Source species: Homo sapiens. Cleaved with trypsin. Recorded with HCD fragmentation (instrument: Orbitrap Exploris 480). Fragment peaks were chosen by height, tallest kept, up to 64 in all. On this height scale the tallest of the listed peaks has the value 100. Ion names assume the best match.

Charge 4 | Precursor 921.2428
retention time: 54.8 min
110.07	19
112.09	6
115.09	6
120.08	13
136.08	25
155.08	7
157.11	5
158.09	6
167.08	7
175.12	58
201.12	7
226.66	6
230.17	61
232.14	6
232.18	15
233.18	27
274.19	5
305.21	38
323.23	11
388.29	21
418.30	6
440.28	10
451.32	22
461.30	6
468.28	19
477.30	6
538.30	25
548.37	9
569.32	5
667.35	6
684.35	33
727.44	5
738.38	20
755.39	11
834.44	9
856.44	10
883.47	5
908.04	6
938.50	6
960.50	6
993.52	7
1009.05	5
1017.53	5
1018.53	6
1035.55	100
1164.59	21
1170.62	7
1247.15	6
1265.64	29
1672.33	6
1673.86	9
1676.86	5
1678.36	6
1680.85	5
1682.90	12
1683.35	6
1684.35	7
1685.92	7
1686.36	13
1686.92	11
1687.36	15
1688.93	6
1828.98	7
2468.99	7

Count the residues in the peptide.
Residues: 24.

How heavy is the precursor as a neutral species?
The m/z less the proton mass (1.00728), all multiplied by 4, is 3680.942 Da.

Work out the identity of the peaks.
y1 (175.12), y2 (274.19), y4 (538.30), y5 (667.35), y6 (738.38), y8 (938.50), y9 (1035.55), y10 (1164.59), y11 (1265.64), y13 (1828.98), b1 (468.28), b2 (569.32), b3 (684.35), b4 (755.39), b5 (856.44), b9^2+ (834.44), y1-H2O (157.11), y1-NH3 (158.09), y9-H2O (1017.53), y9-NH3 (1018.53), a1 (440.28), internal-SI (201.12), immonium R-NH3 (112.09), immonium Y (136.08), whole tag (305.21)

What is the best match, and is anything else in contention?
[TMTpro]-YTDATSK[TMTpro]YESVMK[TMTpro]TEPSIAEYTVR
Est. probability: 0.99
Alternatives: -

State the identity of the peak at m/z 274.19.
Ion: y2. m/z: 274.19. Corresponds to the last 2 residues (VR), charge 1+.

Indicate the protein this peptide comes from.
DnaJ homolog subfamily C member 3 (DNAJC3, Q13217), residues 284 to 307.